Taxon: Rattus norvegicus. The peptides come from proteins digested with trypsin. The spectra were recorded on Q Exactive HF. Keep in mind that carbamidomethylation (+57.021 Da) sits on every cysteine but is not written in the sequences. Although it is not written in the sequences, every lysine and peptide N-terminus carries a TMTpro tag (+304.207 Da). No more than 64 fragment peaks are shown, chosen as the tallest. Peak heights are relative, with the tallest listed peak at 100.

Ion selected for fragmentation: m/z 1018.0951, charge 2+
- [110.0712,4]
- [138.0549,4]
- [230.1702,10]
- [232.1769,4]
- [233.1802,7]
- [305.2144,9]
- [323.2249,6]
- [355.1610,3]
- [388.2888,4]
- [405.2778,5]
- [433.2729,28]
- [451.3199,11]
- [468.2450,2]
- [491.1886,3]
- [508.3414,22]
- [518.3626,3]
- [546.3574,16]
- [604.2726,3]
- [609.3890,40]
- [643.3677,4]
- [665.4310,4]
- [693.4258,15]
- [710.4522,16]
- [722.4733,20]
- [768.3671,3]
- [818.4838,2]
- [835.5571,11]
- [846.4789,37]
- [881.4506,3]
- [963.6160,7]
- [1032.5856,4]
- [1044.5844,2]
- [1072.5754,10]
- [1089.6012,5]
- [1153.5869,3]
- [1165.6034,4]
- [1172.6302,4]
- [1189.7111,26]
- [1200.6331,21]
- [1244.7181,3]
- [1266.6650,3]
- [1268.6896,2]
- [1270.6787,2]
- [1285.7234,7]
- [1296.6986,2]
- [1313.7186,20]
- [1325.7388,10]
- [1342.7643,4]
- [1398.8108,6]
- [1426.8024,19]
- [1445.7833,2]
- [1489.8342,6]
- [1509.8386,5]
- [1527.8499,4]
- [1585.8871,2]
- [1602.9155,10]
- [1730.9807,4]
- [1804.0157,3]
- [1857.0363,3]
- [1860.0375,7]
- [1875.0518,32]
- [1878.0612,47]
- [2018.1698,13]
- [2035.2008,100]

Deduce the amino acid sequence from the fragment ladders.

Precursor at m/z 1018.0951 and 2+, hence neutral mass 2034.176 Da.

y ions in order from the C-terminus, measured from water plus a proton (19.018):
y1 451.3199: +432.3021 = K(+304.21)
y2 508.3414: +57.0215 = G
y3 609.3890: +101.0476 = T
y4 722.4733: +113.0843 = L/I
y5 835.5571: +113.0838 = L/I
y6 963.6160: +128.0589 = Q
y8 1189.7111: +226.0951 = a gap that fits E + P (order open)
y9 1342.7643: +153.0532 = H(+15.99)
y10 1489.8342: +147.0699 = F
y11 1602.9155: +113.0813 = L/I
Step from the last y ion to MH+: 432.27 = Q with the terminal +304.21

Series: b; read from: N-terminus; start: a proton (1.007):
b1 433.2729: +432.2656 = Q with the terminal +304.21
b2 546.3574: +113.0845 = L/I
b3 693.4258: +147.0684 = F
b4 846.4789: +153.0531 = H(+15.99)
b6 1072.5754: +226.0965 = a gap that fits E + P (order open)
b7 1200.6331: +128.0577 = Q
b8 1313.7186: +113.0855 = L/I
b9 1426.8024: +113.0838 = L/I
b10 1527.8499: +101.0475 = T
Gap between the last b ion and the whole peptide (MH+, less water): 489.32 = a gap that fits G + K(+304.21) (order open)

Putting the steps together: QLFH[Oxidation][226.0965]QLLTGK. This is not a full sequence. Any L could be I.

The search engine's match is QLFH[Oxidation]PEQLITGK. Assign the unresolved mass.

- PE: calculated 226.095, observed 226.0965
The whole peptide comes to 2034.176 Da, against 2034.176 measured.

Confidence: good
Assigned peaks: 110.0712 imm. H | 305.2144 intact tag | 355.1610 int(PEQ) | 405.2778 a(1)+ | 433.2729 b(1)+ | 451.3199 y(1)+ | 468.2450 int(PEQL) | 508.3414 y(2)+ | 518.3626 a(2)+ | 546.3574 b(2)+ | 609.3890 y(3)+ | 665.4310 a(3)+ | 693.4258 b(3)+ | 722.4733 y(4)+ | 818.4838 a(4)+ | 835.5571 y(5)+ | 846.4789 b(4)+ | 963.6160 y(6)+ | 1044.5844 a(6)+ | 1072.5754 b(6)+ | 1172.6302 a(7)+ | 1189.7111 y(8)+ | 1200.6331 b(7)+ | 1285.7234 a(8)+ | 1296.6986 b(8)-NH3+ | 1313.7186 b(8)+ | 1325.7388 y(9)-NH3+ | 1342.7643 y(9)+ | 1398.8108 a(9)+ | 1426.8024 b(9)+ | 1489.8342 y(10)+ | 1509.8386 b(10)-H2O+ | 1527.8499 b(10)+ | 1585.8871 y(11)-NH3+ | 1602.9155 y(11)+